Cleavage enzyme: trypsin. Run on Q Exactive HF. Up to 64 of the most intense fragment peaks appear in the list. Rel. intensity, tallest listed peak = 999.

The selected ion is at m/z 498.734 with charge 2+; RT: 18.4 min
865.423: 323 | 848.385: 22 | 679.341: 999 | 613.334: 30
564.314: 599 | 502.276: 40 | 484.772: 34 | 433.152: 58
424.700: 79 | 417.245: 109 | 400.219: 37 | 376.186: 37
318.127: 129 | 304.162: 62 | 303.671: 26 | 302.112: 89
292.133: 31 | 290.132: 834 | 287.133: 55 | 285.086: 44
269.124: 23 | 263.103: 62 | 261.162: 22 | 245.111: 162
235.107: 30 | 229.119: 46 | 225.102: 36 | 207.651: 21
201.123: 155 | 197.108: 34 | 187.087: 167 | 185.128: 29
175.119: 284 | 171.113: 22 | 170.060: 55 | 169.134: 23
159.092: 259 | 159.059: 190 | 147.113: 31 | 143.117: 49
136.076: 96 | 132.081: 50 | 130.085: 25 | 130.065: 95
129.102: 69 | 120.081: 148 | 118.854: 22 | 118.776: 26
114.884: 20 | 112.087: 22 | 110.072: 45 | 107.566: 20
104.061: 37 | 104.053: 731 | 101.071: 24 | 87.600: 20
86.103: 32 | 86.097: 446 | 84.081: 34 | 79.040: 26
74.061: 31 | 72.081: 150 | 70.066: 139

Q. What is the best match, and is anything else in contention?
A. MWDFLER [very high]

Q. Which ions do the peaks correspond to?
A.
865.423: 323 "y6" | 848.385: 22 "none" | 679.341: 999 "y5" | 613.334: 30 "none"
564.314: 599 "y4" | 502.276: 40 "none" | 484.772: 34 "none" | 433.152: 58 "b3"
424.700: 79 "y6-NH3(2+)" | 417.245: 109 "y3" | 400.219: 37 "y3-NH3" | 376.186: 37 "int(DFL)"
318.127: 129 "b2" | 304.162: 62 "y2" | 303.671: 26 "none" | 302.112: 89 "int(WD)"
292.133: 31 "none" | 290.132: 834 "a2" | 287.133: 55 "y2-NH3" | 285.086: 44 "none"
269.124: 23 "none" | 263.103: 62 "int(DF)" | 261.162: 22 "int(FL)" | 245.111: 162 "none"
235.107: 30 "int(DF-CO)" | 229.119: 46 "none" | 225.102: 36 "none" | 207.651: 21 "none"
201.123: 155 "none" | 197.108: 34 "none" | 187.087: 167 "none" | 185.128: 29 "none"
175.119: 284 "y1" | 171.113: 22 "none" | 170.060: 55 "none" | 169.134: 23 "none"
159.092: 259 "imm(W)" | 159.059: 190 "none" | 147.113: 31 "none" | 143.117: 49 "none"
136.076: 96 "none" | 132.081: 50 "none" | 130.085: 25 "none" | 130.065: 95 "none"
129.102: 69 "none" | 120.081: 148 "imm(F)" | 118.854: 22 "none" | 118.776: 26 "none"
114.884: 20 "none" | 112.087: 22 "imm(R-NH3)" | 110.072: 45 "none" | 107.566: 20 "none"
104.061: 37 "none" | 104.053: 731 "imm(M)" | 101.071: 24 "none" | 87.600: 20 "none"
86.103: 32 "none" | 86.097: 446 "imm(L/I)" | 84.081: 34 "none" | 79.040: 26 "none"
74.061: 31 "none" | 72.081: 150 "none" | 70.066: 139 "none"

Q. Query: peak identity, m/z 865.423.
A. m/z 865.423 corresponds to y6, i.e. the last 6 residues (WDFLER), charge 1+.